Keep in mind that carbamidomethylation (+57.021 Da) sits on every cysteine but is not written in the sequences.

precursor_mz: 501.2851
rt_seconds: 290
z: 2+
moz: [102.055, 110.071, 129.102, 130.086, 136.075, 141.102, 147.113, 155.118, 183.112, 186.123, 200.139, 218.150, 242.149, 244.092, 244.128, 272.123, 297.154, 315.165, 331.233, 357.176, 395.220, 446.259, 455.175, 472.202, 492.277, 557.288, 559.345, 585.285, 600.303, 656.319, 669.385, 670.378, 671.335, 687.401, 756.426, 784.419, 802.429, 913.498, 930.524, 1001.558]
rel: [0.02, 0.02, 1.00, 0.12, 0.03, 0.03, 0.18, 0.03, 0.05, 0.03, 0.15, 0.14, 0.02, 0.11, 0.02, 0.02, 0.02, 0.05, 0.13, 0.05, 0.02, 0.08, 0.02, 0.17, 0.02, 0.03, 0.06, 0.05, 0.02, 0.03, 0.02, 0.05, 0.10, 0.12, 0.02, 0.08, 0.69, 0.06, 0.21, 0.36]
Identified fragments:
- 129.102: y1-H2O
- 130.086: y1-NH3
- 147.113: y1
- 183.112: b2-NH3
- 200.139: b2
- 218.150: y2
- 242.149: internal QL
- 244.092: internal DQ
- 244.128: internal KD
- 297.154: b3-H2O
- 315.165: b3
- 331.233: y3
- 357.176: internal DQL
- 446.259: y4
- 472.202: internal DQLD
- 492.277: prec-H2O²⁺
- 559.345: y5
- 669.385: y6-H2O
- 670.378: y6-NH3
- 671.335: b6
- 687.401: y6
- 756.426: a7
- 784.419: b7
- 802.429: y7
- 913.498: y8-NH3
- 930.524: y8
- 1001.558: prec
Sequence: AKDQLDIAK (almost certain, 99%)
Formula: C43H76N12O15
Calculated monoisotopic mass: 1000.5553 Da
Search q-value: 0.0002

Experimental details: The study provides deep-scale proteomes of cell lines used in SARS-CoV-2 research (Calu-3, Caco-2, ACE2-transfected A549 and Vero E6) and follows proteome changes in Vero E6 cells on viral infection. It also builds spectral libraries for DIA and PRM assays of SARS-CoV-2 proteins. Digestion enzyme: trypsin. Instrument: Orbitrap Fusion Lumos.